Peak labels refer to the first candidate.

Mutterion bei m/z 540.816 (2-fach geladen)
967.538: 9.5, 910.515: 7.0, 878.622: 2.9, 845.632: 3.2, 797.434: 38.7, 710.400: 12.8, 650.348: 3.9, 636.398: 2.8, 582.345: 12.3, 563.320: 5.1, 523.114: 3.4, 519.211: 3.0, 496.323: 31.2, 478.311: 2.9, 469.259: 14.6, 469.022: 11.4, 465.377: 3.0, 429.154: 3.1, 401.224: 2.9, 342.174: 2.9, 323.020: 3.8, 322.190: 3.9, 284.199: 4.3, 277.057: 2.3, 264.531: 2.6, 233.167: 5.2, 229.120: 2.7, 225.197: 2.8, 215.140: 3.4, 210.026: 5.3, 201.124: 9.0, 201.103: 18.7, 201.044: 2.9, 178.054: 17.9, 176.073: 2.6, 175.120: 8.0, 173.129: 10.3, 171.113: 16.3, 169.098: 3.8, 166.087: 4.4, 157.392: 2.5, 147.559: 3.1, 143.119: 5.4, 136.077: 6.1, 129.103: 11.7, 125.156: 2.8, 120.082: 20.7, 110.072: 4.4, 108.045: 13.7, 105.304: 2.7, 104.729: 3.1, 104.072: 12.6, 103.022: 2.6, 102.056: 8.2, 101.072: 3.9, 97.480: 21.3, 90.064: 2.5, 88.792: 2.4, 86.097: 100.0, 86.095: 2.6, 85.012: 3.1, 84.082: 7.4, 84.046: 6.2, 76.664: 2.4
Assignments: Imm-L/I = 86.097 | y6 = 797.434 | Imm-F = 120.082 | b2 = 171.113 | y3 = 469.259 | y5 = 710.400 | y4 = 582.345 | LS-CO internal = 173.129 | y8 = 967.538 | LS internal = 201.124 | y1 = 175.120 | y7 = 910.515 | Imm-Q-NH3 = 84.046 | a2 = 143.119 | b3 = 284.199 | Imm-Q = 101.072 | y2 = 322.190
Possible sequences:
* LGLSQIFFR | high, 99%

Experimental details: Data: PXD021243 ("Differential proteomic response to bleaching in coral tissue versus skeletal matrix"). Conditions of this sample: organism: Montipora capitata; material: skeletal matrix; treatment: non-bleached. enzyme=trypsin. Measured on Q Exactive (HCD).